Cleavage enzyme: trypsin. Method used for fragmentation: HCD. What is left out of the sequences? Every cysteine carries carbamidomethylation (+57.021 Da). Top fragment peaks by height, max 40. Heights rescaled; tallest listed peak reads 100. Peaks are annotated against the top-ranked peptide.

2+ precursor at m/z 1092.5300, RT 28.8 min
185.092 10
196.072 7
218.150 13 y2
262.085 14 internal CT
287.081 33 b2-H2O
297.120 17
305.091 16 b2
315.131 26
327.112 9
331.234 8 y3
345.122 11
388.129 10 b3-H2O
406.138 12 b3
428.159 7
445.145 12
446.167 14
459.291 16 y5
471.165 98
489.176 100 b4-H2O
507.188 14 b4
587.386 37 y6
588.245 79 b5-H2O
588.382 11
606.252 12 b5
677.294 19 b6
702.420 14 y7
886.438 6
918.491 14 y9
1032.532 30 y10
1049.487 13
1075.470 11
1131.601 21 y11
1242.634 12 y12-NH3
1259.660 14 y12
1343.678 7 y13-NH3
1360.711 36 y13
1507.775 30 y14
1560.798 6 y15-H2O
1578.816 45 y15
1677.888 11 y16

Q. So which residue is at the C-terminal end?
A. The residue is lysine (K).

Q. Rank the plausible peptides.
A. [Carbamyl]-TCTTVAFTQVNSEDKGALAK (0.99)

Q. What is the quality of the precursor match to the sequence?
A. The error is -3.4 ppm, given a calculated m/z of 1092.5337.

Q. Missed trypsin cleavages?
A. Yes: after K15 (1 in all).

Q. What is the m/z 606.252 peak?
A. Ion: b5. m/z: 606.252. Corresponds to the first 5 residues (TCTTV), charge 1+.

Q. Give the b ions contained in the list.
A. b2, b3, b4, b5 and b6.